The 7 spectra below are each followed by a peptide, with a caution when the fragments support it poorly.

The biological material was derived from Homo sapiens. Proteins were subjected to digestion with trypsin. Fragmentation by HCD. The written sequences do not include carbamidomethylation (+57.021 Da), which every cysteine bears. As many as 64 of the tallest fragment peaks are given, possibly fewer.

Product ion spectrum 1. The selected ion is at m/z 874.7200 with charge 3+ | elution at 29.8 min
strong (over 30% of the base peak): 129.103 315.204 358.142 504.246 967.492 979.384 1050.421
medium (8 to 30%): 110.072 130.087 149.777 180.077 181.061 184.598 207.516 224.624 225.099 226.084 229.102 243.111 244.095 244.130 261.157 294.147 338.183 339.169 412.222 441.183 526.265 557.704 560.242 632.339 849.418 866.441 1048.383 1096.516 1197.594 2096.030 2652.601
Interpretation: QNLEGDHSDAPMETETSFKNENK picked at isotope +1
Estimated confidence: 80%
Close rivals: Q(deam)NLEGDHSDAPMETETSFKNENK, 5%
Protein match: Heat shock 70 kDa protein 4L (HSPA4L, O95757); Taxon: Homo sapiens; Measured neutral mass: 2621.138 Da (M+1 peak)
Peak annotations (top candidate):
- b10-NH3, 1050.421
- y1-H2O, 129.103
- y8, 967.492
- y4, 504.246
- b9-NH3, 979.384
- y2, 261.157
- b2-H2O, 225.099
- y2-NH3, 244.130
- y7, 866.441
- y10, 1197.594
- internal PM, 229.102
- y9, 1096.516
- y5, 632.339
- y1-NH3, 130.087
- y7-NH3, 849.418
- imm(H), 110.072
- b2-NH3, 226.084
- b2, 243.111
- b3-H2O, 338.183
- internal NE, 244.095
- b3-NH3, 339.169

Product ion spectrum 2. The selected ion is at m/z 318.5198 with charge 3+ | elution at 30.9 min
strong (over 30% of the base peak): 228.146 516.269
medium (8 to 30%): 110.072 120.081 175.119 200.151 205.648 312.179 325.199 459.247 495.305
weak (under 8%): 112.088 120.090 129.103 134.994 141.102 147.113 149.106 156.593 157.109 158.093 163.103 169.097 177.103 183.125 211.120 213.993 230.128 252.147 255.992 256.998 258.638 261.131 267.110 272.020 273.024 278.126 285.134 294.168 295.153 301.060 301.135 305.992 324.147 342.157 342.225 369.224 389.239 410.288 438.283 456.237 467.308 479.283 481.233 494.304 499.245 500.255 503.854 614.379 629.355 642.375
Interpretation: RAPIGFHR
Estimated confidence: 99%
Close rivals: none
Modifications: none; Protein match: Spermatogenesis-defective protein 39 homolog (VIPAS39, Q9H9C1); Taxon: Homo sapiens; Measured neutral mass: 952.538 Da
Peak annotations:
- b2, 228.146
- y4, 516.269
- y1, 175.119
- imm(F), 120.081
- y2, 312.179
- b5, 495.305
- y3, 459.247
- b3, 325.199
- a2, 200.151
- imm(H), 110.072
- y4²⁺, 258.638
- y2²⁺, 156.593
- a4, 410.288
- b3²⁺, 163.103
- y3²⁺, 230.128
- y5, 629.355
- y4-NH3, 499.245
- y2-NH3, 295.153
- b4, 438.283
- internal GFH, 342.157
- a6, 614.379
- y1-H2O, 157.109
- y2-H2O, 294.168
- imm(R-NH3), 112.088
- a5, 467.308
- b2-NH3, 211.120
- y1-NH3, 158.093
- internal FH, 285.134
- b6, 642.375
- internal AP, 169.097
- internal AP-CO, 141.102

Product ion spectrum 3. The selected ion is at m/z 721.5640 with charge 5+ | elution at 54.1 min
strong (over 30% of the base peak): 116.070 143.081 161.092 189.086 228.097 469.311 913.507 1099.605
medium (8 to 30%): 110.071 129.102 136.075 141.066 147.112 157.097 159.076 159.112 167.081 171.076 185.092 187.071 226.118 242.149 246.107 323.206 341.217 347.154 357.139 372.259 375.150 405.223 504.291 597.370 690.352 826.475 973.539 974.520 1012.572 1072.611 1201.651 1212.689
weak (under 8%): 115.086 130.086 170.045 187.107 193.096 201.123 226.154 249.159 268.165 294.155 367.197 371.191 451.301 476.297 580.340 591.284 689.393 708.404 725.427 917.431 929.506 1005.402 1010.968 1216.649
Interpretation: STGEPLGHVPARMETTHSFGN(deam)PSISVSTQQPPKK
Estimated confidence: 80%
Close rivals: STGEPLGHVPARMETTHSFGNPSISVSTQQPPKK picked at isotope +1, 10%
Protein match: Lipoma-preferred partner (LPP, Q93052); Taxon: Homo sapiens; Measured neutral mass: 3602.784 Da
Peak annotations (top candidate):
- y4, 469.311
- y8, 913.507
- a2, 161.092
- b2, 189.086
- y10, 1099.605
- b3-H2O, 228.097
- internal PLGHV, 504.291
- internal PPK, 323.206
- internal GE, 187.071
- b2-H2O, 171.076
- y7, 826.475
- y9, 1012.572
- internal SV-CO, 159.112
- b4, 375.150
- internal PS-H2O, 167.081
- y1-H2O, 129.102
- internal PLGH, 405.223
- internal TG, 159.076
- y1, 147.112
- a4, 347.154
- y11, 1212.689
- b4-H2O, 357.139
- internal PS-CO, 157.097
- internal TG-H2O, 141.066
- internal QP, 226.118
- y3, 372.259
- internal PS, 185.092
- y5, 597.370
- b3, 246.107
- imm(H), 110.071
- internal PK, 226.154
- y6, 725.427
- y5-NH3, 580.340
- y1-NH3, 130.086
- internal SI, 201.123
- internal SV, 187.107
- internal GHV, 294.155
- internal PLG, 268.165
- y4-H2O, 451.301
- y6-NH3, 708.404

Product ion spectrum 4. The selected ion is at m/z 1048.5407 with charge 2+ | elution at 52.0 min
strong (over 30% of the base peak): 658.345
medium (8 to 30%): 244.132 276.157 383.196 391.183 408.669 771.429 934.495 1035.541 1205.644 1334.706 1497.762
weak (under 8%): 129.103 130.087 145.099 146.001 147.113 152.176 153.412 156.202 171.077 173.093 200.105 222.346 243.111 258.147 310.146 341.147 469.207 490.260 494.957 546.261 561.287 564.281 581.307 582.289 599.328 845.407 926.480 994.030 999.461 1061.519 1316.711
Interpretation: TAAQNLYEK(ac)TYLPAVDEK
Estimated confidence: 99%
Close rivals: none
Modifications: acetylation on K9; Protein match: Apolipoprotein C-II (APOC2, P02655); Taxon: Homo sapiens; Measured neutral mass: 2095.067 Da
Peak annotations:
- y6, 658.345
- y7, 771.429
- y3, 391.183
- y12, 1497.762
- y9, 1035.541
- y10, 1205.644
- y11, 1334.706
- y8, 934.495
- y2, 276.157
- internal PAVD, 383.196
- b3, 244.132
- y4, 490.260
- b6-NH3, 582.289
- y2-H2O, 258.147
- b5-NH3, 469.207
- b9, 1061.519
- b2, 173.093
- y5, 561.287
- b6, 599.328
- b6-H2O, 581.307
- internal AQ, 200.105
- y1, 147.113
- internal QN, 243.111
- a2, 145.099
- y1-H2O, 129.103
- y1-NH3, 130.087

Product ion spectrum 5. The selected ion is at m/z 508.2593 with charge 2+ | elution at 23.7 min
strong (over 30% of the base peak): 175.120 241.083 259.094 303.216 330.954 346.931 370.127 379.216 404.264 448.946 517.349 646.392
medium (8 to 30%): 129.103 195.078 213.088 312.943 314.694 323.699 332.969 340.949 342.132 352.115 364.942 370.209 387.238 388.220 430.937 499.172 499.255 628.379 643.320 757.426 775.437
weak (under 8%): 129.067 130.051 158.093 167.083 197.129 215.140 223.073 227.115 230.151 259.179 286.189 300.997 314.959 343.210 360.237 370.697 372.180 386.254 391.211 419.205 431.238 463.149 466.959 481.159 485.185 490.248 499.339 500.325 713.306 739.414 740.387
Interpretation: (pyro)-QEEELTKR
Estimated confidence: 99%
Close rivals: none
Modifications: cyclisation to pyroglutamate on the N-terminus; Protein match: UBX domain-containing protein 4 (UBXN4, Q92575); Taxon: Homo sapiens; Measured neutral mass: 1014.504 Da
Peak annotations:
- y3, 404.264
- y4, 517.349
- b2, 241.083
- y1, 175.120
- y6-H2O²⁺, 379.216
- y5, 646.392
- internal EE, 259.094
- y2, 303.216
- b3, 370.127
- y5-H2O²⁺, 314.694
- b4, 499.172
- p-H2O²⁺, 499.255
- a2, 213.088
- y6, 775.437
- y5-H2O, 628.379
- b3-H2O, 352.115
- y6²⁺, 388.220
- a3, 342.132
- y5²⁺, 323.699
- y3-NH3, 387.238
- y6-H2O, 757.426
- b4-H2O, 481.159
- internal TK, 230.151
- y2-NH3, 286.189
- y1-NH3, 158.093
- y4-NH3, 500.325
- y4²⁺, 259.179
- y4-H2O, 499.339
- internal LT-H2O, 197.129
- b6, 713.306
- b2-H2O, 223.073
- internal LT, 215.140
- y3-H2O, 386.254
- internal EEL, 372.180

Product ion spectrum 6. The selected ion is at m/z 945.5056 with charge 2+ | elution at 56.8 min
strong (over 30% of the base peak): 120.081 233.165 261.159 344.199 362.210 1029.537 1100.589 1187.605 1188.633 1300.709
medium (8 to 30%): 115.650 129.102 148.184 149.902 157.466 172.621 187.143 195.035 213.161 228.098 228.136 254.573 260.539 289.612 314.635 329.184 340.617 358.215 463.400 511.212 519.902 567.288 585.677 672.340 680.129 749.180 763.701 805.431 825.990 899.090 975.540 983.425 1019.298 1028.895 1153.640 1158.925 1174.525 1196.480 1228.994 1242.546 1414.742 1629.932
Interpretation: IFTLNLSAPFISQFYK picked at isotope +1
Estimated confidence: 55%
Close rivals: IFTLN(deam)LSAPFISQFYK, 35%
Protein match: Adenosine kinase (ADK, P55263); Taxon: Homo sapiens; Measured neutral mass: 1888.997 Da (M+1 peak)
Peak annotations (top candidate):
- y8, 1029.537
- y10, 1187.605
- b3-H2O, 344.199
- b2, 261.159
- b3, 362.210
- y11, 1300.709
- a2, 233.165
- imm(F), 120.081
- y9, 1100.589
- y12, 1414.742
- y5, 672.340
- internal LN, 228.136
- internal TLN, 329.184
- y1-H2O, 129.102
- internal PFI, 358.215

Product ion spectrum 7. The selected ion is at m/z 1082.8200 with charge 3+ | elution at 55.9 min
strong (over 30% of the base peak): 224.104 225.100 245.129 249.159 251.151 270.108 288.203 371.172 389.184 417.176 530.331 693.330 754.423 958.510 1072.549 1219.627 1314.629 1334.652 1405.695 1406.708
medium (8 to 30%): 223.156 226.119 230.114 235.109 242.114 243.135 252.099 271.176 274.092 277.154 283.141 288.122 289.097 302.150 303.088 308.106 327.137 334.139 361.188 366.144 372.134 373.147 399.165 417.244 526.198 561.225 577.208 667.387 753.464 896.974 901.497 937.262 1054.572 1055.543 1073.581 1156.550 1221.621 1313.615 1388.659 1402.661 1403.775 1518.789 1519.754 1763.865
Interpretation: EGTFCQ(deam)TASGQDGSGPFLADFNGFSHLELR
Estimated confidence: 40%
Close rivals: EGTFCQTASGQ(deam)DGSGPFLADFNGFSHLELR, 35%; EGTFCQTASGQDGSGPFLADFNGFSHLELR picked at isotope +1, 15%
Protein match: Agrin (AGRN, O00468); Taxon: Homo sapiens; Measured neutral mass: 3245.438 Da
Peak annotations (top candidate):
- y2, 288.203
- y10, 1219.627
- y12 isotope, 1406.708
- y12, 1405.695
- y11, 1334.652
- y8, 958.510
- b3-H2O, 270.108
- y6, 754.423
- internal SGPF, 389.184
- internal SGP-H2O, 224.104
- internal PF, 245.129
- y9, 1072.549
- y4, 530.331
- internal SH, 225.100
- internal HL, 251.151
- b4-H2O, 417.176
- y12-NH3, 1388.659
- internal FS, 235.109
- y3, 417.244
- y9-NH3, 1055.543
- y7, 901.497
- internal FC, 308.106
- internal SGP, 242.114
- y13, 1518.789
- internal GPF, 302.150
- b5-H2O, 577.208
- y5, 667.387
- b3, 288.122
- internal HL-CO, 223.156
- y2-NH3, 271.176
- internal ADF, 334.139
- internal LE, 243.135